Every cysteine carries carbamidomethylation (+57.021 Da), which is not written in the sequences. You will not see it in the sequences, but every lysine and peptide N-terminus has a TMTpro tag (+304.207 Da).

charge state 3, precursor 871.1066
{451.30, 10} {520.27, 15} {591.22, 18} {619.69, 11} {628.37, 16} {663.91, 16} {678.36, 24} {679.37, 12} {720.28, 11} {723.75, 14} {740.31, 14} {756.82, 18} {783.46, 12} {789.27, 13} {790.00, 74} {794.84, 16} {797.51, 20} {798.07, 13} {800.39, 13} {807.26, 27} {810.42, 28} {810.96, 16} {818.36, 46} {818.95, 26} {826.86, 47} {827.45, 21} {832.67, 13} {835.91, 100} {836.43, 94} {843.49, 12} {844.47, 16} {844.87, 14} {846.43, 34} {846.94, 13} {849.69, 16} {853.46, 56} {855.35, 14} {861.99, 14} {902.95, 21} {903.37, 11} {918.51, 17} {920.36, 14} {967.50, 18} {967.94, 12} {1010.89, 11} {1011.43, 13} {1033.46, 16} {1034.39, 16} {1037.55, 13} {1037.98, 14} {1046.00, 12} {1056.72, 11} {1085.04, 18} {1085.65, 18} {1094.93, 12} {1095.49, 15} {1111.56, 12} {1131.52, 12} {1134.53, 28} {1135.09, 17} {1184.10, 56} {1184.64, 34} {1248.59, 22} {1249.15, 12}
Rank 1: IIGNTDPDYADVLLESAESER
Confidence: high, 90%
Molecular formula: C106[13C]7H180N26[15N]2O42
Theoretical neutral mass: 2610.2985 Da
Explained intensity: 22%
Bond coverage: 8 of 20
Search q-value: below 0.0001
Observed mass: 2610.298 Da
Order taken from the database: I1-D6, P7-D11, E18-R21
Peak annotations:
{451.30, 10}(?) {520.27, 15}(y4) {591.22, 18}(y5) {619.69, 11}(?) {628.37, 16}(?) {663.91, 16}(?) {678.36, 24}(y6) {679.37, 12}(y6 isotope) {720.28, 11}(?) {723.75, 14}(?) {740.31, 14}(b11^2) {756.82, 18}(?) {783.46, 12}(?) {789.27, 13}(?) {790.00, 74}(b12^2) {794.84, 16}(?) {797.51, 20}(?) {798.07, 13}(?) {800.39, 13}(?) {807.26, 27}(y7) {810.42, 28}(?) {810.96, 16}(?) {818.36, 46}(?) {818.95, 26}(?) {826.86, 47}(?) {827.45, 21}(?) {832.67, 13}(?) {835.91, 100}(?) {836.43, 94}(?) {843.49, 12}(?) {844.47, 16}(?) {844.87, 14}(?) {846.43, 34}(b13^2) {846.94, 13}(?) {849.69, 16}(?) {853.46, 56}(?) {855.35, 14}(?) {861.99, 14}(?) {902.95, 21}(b14^2) {903.37, 11}(?) {918.51, 17}(b6) {920.36, 14}(y8) {967.50, 18}(b15^2) {967.94, 12}(?) {1010.89, 11}(?) {1011.43, 13}(?) {1033.46, 16}(y9) {1034.39, 16}(?) {1037.55, 13}(?) {1037.98, 14}(?) {1046.00, 12}(?) {1056.72, 11}(?) {1085.04, 18}(?) {1085.65, 18}(?) {1094.93, 12}(?) {1095.49, 15}(?) {1111.56, 12}(?) {1131.52, 12}(?) {1134.53, 28}(?) {1135.09, 17}(?) {1184.10, 56}(?) {1184.64, 34}(?) {1248.59, 22}(?) {1249.15, 12}(?)

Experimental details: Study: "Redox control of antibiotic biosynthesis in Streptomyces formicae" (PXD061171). This sample is of Streptomyces formicae origin. Recorded for this sample: material: whole-cell biomass; medium: SFM agar; time: 5 days growth. Protease for the digest: trypsin. Acquired on Orbitrap Eclipse with CID. Low-resolution MS/MS; allow 0.5 m/z on fragment masses.